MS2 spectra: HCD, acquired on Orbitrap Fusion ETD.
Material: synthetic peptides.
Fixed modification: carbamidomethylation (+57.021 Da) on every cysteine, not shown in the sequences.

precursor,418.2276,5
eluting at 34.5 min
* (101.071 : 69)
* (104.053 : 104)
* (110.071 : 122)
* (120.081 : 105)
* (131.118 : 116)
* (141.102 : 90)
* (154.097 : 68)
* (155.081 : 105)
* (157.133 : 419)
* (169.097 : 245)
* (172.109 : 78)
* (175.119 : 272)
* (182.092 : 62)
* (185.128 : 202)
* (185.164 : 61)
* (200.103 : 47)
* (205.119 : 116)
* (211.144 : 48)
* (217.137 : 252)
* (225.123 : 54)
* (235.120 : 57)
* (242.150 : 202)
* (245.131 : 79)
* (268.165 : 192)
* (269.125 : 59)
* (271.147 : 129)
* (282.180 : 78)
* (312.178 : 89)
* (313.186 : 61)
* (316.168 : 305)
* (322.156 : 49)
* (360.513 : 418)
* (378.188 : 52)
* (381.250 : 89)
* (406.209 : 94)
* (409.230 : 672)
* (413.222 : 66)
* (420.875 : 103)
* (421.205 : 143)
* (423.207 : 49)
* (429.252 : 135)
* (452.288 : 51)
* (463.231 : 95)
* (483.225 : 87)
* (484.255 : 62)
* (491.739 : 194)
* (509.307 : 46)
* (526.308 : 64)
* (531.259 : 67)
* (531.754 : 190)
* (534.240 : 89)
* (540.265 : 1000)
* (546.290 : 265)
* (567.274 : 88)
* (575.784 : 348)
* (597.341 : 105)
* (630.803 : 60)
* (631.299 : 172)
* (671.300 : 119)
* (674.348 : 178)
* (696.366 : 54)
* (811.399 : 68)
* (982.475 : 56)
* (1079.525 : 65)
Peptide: ALMLPAVLQAPGNHQHPHR, 99%
Modified residues: none
Formula: C92H147N31O23S
Calculated mass: 2086.1007 Da
Precursor error: +0.4 ppm
Share of listed intensity explained: 87%
Precursor neutral mass: 2086.102 Da
Stretches of unproven order: A1-L2, V7-Q9
Matched peaks:
m/z 175.119: y1+
m/z 312.178: y2+
m/z 409.230: y3+
m/z 205.119: y3++
m/z 546.290: y4+
m/z 674.348: y5+
m/z 811.399: y6+
m/z 406.209: y6++
m/z 463.231: y7++
m/z 982.475: y8+
m/z 491.739: y8++
m/z 1079.525: y9+
m/z 540.265: y9++
m/z 360.513: y9+++
m/z 575.784: y10++
m/z 185.128: b2+
m/z 316.168: b3+
m/z 429.252: b4+
m/z 526.308: b5+
m/z 597.341: b6+
m/z 483.225: y8-NH3++
m/z 531.754: y9-NH3++
m/z 567.274: y10-NH3++
m/z 631.299: y11-NH3++
m/z 157.133: a2+
m/z 696.366: precursor+++
m/z 141.102: int. PA-CO
m/z 155.081: int. PG
m/z 169.097: int. PA
m/z 172.109: int. QA-CO
m/z 200.103: int. QA
m/z 211.144: int. LP
m/z 217.137: int. LM-CO
m/z 235.120: int. HP
m/z 242.150: int. LQ
m/z 245.131: int. LM
m/z 268.165: int. PAV
m/z 269.125: int. PGN
m/z 282.180: int. LPA
m/z 313.186: int. LQA
m/z 381.250: int. LPAV
m/z 413.222: int. MLPA
m/z 509.307: int. PAVLQ
m/z 534.240: int. PGNHQ
m/z 671.300: int. PGNHQH
m/z 101.071: imm. Q
m/z 104.053: imm. M
m/z 110.071: imm. H